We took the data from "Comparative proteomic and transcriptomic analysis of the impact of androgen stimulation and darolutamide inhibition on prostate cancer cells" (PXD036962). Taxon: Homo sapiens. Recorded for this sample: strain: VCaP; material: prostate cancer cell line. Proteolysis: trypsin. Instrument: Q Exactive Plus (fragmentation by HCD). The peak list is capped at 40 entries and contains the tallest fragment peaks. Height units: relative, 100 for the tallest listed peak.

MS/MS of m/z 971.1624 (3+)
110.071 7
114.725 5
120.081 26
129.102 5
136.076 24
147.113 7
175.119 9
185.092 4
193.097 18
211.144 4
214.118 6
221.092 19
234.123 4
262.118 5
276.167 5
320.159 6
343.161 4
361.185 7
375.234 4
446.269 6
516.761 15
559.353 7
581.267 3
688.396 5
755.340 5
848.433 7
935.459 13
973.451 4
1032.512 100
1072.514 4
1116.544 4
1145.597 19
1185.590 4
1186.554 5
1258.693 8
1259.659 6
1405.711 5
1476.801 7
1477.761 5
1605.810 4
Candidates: {"GYVNFVNEVFHQAFLLPSC[Carbamidomethyl]EIAVTR as its M+1 isotope": "likely", "GYVNFVN[Deamidated]EVFHQAFLLPSC[Carbamidomethyl]EIAVTR": "long shot"}
Organism: Homo sapiens
Fragment assignments, assuming the first: 175.119 = y1, 276.167 = y2, 375.234 = y3, 446.269 = y4, 559.353 = y5, 688.396 = y6, 848.433 = y7, 935.459 = y8, 1032.512 = y9, 516.761 = y9(2+), 1145.597 = y10, 1258.693 = y11, 1476.801 = y13, 221.092 = b2, 320.159 = b3, 581.267 = b5, 193.097 = a2, 185.092 = internal PS, 211.144 = internal LP, 214.118 = internal VN, 234.123 = internal NF-CO, 262.118 = internal NF, 343.161 = internal VNE, 361.185 = internal VNF, 110.071 = H immonium, 120.081 = F immonium, 136.076 = Y immonium